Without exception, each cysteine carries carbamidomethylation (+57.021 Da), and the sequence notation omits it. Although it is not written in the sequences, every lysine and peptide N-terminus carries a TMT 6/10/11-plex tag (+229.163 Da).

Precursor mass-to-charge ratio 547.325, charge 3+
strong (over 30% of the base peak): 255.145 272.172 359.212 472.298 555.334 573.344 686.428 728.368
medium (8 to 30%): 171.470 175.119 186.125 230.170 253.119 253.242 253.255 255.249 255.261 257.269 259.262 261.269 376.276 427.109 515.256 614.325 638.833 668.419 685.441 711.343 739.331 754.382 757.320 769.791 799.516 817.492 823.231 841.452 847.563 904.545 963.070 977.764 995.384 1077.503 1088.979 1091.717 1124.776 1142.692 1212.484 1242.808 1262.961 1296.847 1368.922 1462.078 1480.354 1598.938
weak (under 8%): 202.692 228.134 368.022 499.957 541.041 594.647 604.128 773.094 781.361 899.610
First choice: EITLIINVNEPR (almost certain)
Formula: C70[13C]4H127N18[15N]O22
Monoisotopic mass: 1638.9508 Da
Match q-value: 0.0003
Residues whose order the peaks leave open: N9-E10
Marked peaks: 573.344 = b3, 686.428 = b4, 272.172 = y2, 728.368 = y6, 359.212 = b1, 555.334 = b3-H2O, 255.145 = y2-NH3, 472.298 = b2, 841.452 = y7, 668.419 = b4-H2O, 230.170 = tag ion, 175.119 = y1, 515.256 = y4, 799.516 = b5, 614.325 = y5, 711.343 = y6-NH3, 228.134 = internal IN

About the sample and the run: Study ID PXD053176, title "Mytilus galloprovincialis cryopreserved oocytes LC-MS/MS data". Sampled organism(s): Mytilus galloprovincialis. Sample details: material: oocytes; multiplexed conditions: seawater control, DMSO 1.5 M, ethylene glycol 1.5 M, each cryoprotectant with flash freezing or monitored slow freezing; fraction: 4. Cleavage enzyme: trypsin. Acquired on LTQ Orbitrap Elite.